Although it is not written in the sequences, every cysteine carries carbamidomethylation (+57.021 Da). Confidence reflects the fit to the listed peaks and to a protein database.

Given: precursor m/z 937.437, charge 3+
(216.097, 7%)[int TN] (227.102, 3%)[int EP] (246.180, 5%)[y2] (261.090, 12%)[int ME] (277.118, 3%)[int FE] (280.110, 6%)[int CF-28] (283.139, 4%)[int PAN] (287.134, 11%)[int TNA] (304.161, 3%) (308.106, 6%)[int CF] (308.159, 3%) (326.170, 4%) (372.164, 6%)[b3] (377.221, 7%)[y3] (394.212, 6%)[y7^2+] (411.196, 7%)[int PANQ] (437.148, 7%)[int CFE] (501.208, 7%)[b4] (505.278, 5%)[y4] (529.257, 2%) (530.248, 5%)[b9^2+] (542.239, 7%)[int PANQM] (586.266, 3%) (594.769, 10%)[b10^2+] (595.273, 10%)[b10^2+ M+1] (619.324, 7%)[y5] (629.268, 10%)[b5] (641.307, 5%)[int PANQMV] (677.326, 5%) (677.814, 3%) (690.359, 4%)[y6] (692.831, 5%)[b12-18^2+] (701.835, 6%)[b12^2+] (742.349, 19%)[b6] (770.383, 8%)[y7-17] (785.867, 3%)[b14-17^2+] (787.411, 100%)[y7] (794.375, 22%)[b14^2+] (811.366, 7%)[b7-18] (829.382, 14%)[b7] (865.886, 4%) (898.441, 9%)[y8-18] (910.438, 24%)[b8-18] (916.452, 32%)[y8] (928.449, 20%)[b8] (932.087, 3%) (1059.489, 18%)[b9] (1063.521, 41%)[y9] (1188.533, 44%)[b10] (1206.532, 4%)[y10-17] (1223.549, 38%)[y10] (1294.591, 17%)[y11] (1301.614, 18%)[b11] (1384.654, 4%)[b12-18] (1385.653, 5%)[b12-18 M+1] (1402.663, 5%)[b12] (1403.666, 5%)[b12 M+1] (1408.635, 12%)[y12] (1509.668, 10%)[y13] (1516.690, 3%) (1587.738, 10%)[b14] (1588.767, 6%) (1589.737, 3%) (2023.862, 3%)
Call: AYHEQLSVMEITNACFEPANQMVK
Match confidence: 0.99
Formula: C121H188N32O39S3; Calculated monoisotopic mass: 2809.2874 Da; Share of listed intensity explained: 94%; Bonds covered: 20 of 23; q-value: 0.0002; Observed mass: 2809.289 Da

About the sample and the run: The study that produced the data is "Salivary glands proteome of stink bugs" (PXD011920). Recorded for this sample: material: salivary glands (mature females); extract: soluble protein, trypsin digest. Proteins were proteolysed with trypsin. The instrument in this experiment was Q Exactive Plus.